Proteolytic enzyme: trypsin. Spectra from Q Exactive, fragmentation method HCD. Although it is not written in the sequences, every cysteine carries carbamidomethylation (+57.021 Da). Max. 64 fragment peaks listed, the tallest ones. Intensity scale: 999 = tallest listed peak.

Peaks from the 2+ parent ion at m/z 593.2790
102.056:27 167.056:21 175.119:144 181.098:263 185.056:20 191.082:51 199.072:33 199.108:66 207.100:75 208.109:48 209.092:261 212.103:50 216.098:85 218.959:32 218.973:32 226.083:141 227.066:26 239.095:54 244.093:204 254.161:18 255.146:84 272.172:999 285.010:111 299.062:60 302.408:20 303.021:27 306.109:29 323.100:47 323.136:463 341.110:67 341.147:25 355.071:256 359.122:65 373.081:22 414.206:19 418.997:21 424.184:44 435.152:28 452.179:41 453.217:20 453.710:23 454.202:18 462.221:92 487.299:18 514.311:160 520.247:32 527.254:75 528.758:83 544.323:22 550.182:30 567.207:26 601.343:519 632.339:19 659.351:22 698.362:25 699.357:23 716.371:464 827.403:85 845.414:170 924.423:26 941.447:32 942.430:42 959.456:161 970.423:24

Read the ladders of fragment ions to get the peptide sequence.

The 2+ precursor ion, m/z 593.2790, has neutral mass 1184.543 Da.

Beginning at water plus a proton (19.018), read the y ions from the C-terminus:
y1 175.119: +156.101 = R
y2 272.172: +97.053 = P
y? 514.311: +242.139 = a gap that could be E + L/I, or K + N
y? 601.343: +87.032 = S
y? 716.371: +115.028 = D
y? 845.414: +129.043 = E
y? 959.456: +114.042 = N
Delta mass, final y ion to intact peptide (MH+): 226.09 = a gap that could be E + P

What the steps support is <226.09>NEDS<242.139>PR; they leave the rest open.

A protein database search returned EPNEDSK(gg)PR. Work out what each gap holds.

The gap of 226.09 is EP, calculated 226.095.
The gap of 242.139 is K(gg), calculated 242.138.
The peptide's calculated mass is 1184.542 Da.

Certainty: 99%
Annotated peaks: y1 at 175.119, y2 at 272.172, y3 at 514.311, y4 at 601.343, y5 at 716.371, y6 at 845.414, y7 at 959.456, y8^2 at 528.758, b3 at 341.147, y2-18 at 254.161, y2-17 at 255.146, y5-18 at 698.362, y6-18 at 827.403, y6-18^2 at 414.206, y7-18 at 941.447, y7-17 at 942.430, y8-17^2 at 520.247, b2-18 at 209.092, b3-18 at 323.136, b4-18 at 452.179, b5-18 at 567.207, a1 at 102.056, a2 at 199.108, PN internal at 212.103, NE-28 internal at 216.098, NE-18 internal at 226.083, NE internal at 244.093, NED-18 internal at 341.110, NED internal at 359.122